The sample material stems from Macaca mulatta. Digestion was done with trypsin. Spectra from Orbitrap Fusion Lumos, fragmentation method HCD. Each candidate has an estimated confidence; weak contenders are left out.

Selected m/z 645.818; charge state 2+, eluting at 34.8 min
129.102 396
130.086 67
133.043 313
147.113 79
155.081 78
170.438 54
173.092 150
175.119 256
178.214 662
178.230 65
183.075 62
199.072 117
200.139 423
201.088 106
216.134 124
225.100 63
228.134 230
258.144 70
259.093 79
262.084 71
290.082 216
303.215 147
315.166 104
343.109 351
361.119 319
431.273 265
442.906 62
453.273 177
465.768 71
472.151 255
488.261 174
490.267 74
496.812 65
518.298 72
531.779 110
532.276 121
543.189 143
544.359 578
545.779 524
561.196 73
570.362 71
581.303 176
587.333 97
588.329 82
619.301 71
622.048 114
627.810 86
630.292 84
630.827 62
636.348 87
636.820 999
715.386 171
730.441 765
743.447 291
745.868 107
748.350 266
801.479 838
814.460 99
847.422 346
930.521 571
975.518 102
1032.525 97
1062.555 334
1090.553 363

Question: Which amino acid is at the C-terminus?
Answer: Arginine [R].

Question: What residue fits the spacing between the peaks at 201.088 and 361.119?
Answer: A residue mass of 160.031, that of cysteine (C) with carbamidomethylation, matches the observed gap of 160.031.

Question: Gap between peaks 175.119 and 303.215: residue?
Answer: A residue mass of 128.095, that of lysine (K), matches the observed gap of 128.096.

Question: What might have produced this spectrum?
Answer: EAC[Carbamidomethyl]EAWLQKR
Est. probability: 0.99

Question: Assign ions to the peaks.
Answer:
y1: 175.119
y2: 303.215
y3: 431.273
y4: 544.359
y5: 730.441
y6: 801.479
y7: 930.521
y7++: 465.768
y8: 1090.553
y8++: 545.779
y9++: 581.303
b2: 201.088
b3: 361.119
b5: 561.196
b2-H2O: 183.075
b3-H2O: 343.109
b4-H2O: 472.151
b5-H2O: 543.189
a2: 173.092
p-H2O++: 636.820
internal C[Carbamidomethyl]E: 290.082
immonium C(cam): 133.043

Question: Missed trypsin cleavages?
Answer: Missed after K9; count 1.